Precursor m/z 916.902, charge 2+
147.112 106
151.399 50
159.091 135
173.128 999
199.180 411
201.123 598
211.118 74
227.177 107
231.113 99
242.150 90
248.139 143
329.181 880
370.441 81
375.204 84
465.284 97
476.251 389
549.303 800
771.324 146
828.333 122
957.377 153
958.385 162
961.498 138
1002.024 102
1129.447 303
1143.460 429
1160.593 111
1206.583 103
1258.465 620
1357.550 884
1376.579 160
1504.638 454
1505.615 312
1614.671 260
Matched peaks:
y1 147.112
y5 549.303
y6 957.377
y7 1143.460
y9 1357.550
y10 1504.638
b2 201.123
b3 329.181
b4 476.251
y11-H2O 1614.671
a2 173.128
internal IQ 242.150
internal QFV 375.204
W immonium 159.091
y6 13C 958.385
Likeliest peptide: SIQFVDWC[Glutathione]PTGFK
Estimated probability: 90%
Share of listed intensity explained: 67% | Residues whose order the peaks leave open: S1-I2, V5-D6, P9-F12

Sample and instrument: The sample originates from Homo sapiens. Sample conditions: strain: HCT116; material: cells; treatment: doxorubicin and biotin; dose: doxorubicin 1 µM; biotin 50 µM; time: 24 h; medium: McCoy's 5A with dialyzed FBS; extract: streptavidin enrichment of biotinylated proteins. Enzymatic digestion was performed using trypsin. MS instrument: Q Exactive. Fragments with a clear isotope pattern were recalculated as singly charged ions.